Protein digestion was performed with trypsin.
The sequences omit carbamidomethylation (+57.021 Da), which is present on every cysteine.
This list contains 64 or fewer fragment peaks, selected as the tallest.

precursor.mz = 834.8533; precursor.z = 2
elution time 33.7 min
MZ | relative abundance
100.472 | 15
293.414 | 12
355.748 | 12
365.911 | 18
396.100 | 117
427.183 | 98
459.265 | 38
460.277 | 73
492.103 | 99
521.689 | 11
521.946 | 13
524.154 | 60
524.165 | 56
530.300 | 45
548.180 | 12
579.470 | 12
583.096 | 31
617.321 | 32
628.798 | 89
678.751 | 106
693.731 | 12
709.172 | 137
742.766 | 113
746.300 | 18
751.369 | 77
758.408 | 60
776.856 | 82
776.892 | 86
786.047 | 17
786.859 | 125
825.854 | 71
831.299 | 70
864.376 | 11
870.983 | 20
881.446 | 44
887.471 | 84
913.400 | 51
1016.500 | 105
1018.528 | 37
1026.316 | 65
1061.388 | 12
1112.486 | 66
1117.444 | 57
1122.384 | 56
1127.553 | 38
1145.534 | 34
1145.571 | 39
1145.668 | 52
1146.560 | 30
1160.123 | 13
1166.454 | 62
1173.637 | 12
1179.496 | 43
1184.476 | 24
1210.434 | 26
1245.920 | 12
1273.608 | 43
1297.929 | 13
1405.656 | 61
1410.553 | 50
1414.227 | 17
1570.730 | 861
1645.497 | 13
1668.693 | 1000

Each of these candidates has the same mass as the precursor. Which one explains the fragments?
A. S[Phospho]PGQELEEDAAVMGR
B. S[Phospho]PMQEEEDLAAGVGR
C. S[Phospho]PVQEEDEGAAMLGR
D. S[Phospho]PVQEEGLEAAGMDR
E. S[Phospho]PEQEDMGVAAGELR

It's B: S[Phospho]PMQEEEDLAAGVGR.

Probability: 0.99
Annotation: 396.100 b3 | 459.265 y5 | 524.154 b4 | 530.300 y6 | 628.798 y12-NH3 2+ | 758.408 y8 | 825.854 parent-H2O 2+ | 887.471 y9 | 1016.500 y10 | 1026.316 b8 | 1122.384 b9-NH3 | 1127.553 y11-H2O | 1145.534 y11 | 1210.434 b10 | 1273.608 y12 | 1668.693 parent